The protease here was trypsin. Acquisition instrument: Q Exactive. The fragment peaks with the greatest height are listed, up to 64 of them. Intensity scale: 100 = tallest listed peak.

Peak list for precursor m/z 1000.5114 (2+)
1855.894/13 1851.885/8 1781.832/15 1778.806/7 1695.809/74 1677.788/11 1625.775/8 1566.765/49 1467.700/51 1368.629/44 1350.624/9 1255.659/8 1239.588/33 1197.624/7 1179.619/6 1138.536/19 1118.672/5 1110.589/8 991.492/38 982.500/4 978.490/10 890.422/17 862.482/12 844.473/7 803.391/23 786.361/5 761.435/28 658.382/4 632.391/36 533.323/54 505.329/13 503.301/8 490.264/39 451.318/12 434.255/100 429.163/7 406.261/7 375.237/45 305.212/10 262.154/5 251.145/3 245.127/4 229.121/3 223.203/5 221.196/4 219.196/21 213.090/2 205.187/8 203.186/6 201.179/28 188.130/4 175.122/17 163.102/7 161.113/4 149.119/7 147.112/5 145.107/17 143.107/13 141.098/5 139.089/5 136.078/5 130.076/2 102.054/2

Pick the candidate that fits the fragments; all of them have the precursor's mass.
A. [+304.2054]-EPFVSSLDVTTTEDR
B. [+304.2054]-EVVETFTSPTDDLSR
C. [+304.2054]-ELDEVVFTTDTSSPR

Select B ([+304.2054]-EVVETFTSPTDDLSR). b and y ions with a match: 4 for A, 19 for B and 3 for C.

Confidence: near certain
Peak labels: 102.05 [immonium E]; 175.12 [y1]; 245.13 [y2-NH3]; 262.15 [y2]; 305.21 [whole tag]; 375.24 [y3]; 406.26 [a1]; 429.16 [PTDD internal]; 434.26 [b1]; 490.26 [y4]; 505.33 [a2]; 533.32 [b2]; 632.39 [b3]; 761.44 [b4]; 786.36 [y7-NH3]; 803.39 [y7]; 844.47 [b5-H2O]; 862.48 [b5]; 890.42 [y8]; 991.49 [precursor-H2O++]; 1110.59 [b7]; 1138.54 [y10]; 1179.62 [b8-H2O]; 1197.62 [b8]; 1239.59 [y11]; 1350.62 [y12-H2O]; 1368.63 [y12]; 1467.70 [y13]; 1566.77 [y14]; 1625.78 [b12]